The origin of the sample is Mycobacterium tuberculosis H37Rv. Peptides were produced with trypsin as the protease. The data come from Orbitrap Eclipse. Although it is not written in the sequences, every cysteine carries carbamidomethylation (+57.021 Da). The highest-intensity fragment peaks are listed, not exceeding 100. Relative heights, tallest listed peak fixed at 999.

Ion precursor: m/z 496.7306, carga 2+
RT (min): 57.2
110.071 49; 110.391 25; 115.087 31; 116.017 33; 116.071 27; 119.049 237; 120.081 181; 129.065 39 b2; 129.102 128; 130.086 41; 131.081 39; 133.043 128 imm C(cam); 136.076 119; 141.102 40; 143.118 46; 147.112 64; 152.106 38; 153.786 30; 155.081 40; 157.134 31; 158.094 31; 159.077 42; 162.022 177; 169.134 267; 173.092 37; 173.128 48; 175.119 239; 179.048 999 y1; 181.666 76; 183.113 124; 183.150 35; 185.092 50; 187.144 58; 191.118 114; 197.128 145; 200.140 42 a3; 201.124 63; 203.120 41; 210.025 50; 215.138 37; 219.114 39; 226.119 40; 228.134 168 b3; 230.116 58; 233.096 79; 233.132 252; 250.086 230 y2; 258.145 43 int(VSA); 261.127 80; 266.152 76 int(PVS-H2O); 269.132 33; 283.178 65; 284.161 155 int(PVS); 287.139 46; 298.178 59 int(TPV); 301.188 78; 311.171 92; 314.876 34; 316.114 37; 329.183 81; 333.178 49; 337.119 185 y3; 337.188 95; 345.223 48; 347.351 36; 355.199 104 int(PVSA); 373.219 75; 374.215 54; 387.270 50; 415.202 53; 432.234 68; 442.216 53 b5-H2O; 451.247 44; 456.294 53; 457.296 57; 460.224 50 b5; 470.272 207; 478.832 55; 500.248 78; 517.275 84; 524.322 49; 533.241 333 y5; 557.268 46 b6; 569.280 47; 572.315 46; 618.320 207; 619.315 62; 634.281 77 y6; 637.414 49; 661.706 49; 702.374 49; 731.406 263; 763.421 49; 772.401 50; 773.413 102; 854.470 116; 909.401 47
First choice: AGVMTPVSAC
How sure: 0.99
PTMs: only the fixed ones | Calculated monoisotopic mass: 991.4467 Da | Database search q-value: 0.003